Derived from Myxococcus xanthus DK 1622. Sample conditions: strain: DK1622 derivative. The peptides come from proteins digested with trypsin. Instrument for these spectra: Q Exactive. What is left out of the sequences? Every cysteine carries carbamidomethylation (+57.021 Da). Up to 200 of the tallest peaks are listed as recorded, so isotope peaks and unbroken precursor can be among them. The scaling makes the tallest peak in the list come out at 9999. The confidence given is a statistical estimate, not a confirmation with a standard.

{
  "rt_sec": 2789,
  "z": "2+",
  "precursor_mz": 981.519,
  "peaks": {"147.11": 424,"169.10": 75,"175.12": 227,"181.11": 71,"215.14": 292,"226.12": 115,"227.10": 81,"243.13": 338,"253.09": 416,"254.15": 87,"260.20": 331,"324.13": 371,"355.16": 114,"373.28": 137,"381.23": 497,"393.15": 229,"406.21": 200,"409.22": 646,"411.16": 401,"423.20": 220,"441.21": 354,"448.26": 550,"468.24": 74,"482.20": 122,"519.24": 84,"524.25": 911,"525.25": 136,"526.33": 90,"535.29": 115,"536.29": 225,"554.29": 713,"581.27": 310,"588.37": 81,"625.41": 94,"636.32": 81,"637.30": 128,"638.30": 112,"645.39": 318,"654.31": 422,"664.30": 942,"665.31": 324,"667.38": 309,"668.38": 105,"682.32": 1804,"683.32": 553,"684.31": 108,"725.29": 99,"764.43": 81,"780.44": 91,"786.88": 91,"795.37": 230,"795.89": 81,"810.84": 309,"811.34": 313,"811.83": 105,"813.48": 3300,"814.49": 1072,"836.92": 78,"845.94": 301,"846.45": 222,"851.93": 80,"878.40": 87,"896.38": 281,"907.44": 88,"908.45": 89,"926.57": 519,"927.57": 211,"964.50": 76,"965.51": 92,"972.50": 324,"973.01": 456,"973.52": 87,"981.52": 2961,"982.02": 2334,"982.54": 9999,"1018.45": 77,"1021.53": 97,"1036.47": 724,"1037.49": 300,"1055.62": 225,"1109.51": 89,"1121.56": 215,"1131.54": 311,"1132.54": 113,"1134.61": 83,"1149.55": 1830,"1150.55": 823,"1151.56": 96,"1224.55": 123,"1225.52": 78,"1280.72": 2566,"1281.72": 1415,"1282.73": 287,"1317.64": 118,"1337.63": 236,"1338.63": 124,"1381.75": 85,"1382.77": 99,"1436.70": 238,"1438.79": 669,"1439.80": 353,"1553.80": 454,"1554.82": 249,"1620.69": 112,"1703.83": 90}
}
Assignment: LSAHDGTPQEIPAGSQLIK
Conf.: very strong, 99%
PTMs: none; Share of listed intensity explained: 66%; Bond coverage: 13 of 18; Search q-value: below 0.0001; Order not fixed by the main ion series: L1-A3, P8-Q9, P12-A13, S15-Q16
Assignments: y1+ +K (147.11), y2+ +I (260.20), y3+ +L (373.28), y5+ +SQ (588.37), y6+ +G (645.39), y8+ +PA (813.48), y9+ +I (926.57), y10+ +E (1055.62), y12+ +PQ (1280.72), y13+ +T (1381.75), y14+ +G (1438.79), y15+ +D (1553.80), y16++ +H (845.94), b4+ (409.22), b5+ +D (524.25), b6+ +G (581.27), b7+ +T (682.32), b10+ +PQE (1036.47), b11+ +I (1149.55), b13+ +PA (1317.64), b16++ +GSQ (795.37), b3-H2O+ (254.15), b7-H2O+ (664.30), b10-H2O+ (1018.45), b11-H2O+ (1131.54), a4+ (381.23), a11+ (1121.56), parent-H2O++ (972.50), parent-NH3++ (973.01), parent++ (981.52), internal-PA (169.10), internal-EI-CO (215.14), internal-PQ (226.12), internal-EI (243.13), internal-HD (253.09), internal-AHD (324.13), internal-PQE (355.16), internal-SAHD (411.16), internal-PAGSQ (441.21), internal-PQEI (468.24), internal-PAGSQL (554.29), b5+ isotope (525.25), b7-H2O+ isotope (665.31), b7+ isotope (683.32), y8+ isotope (814.49), y16++ isotope (846.45), y9+ isotope (927.57), parent-NH3++ isotope (973.52), parent++ isotope (982.02), b11-H2O+ isotope (1132.54), b11+ isotope (1150.55), b11+ 2nd isotope (1151.56), y12+ isotope (1281.72), y12+ 2nd isotope (1282.73), y13+ isotope (1382.77), y14+ isotope (1439.80)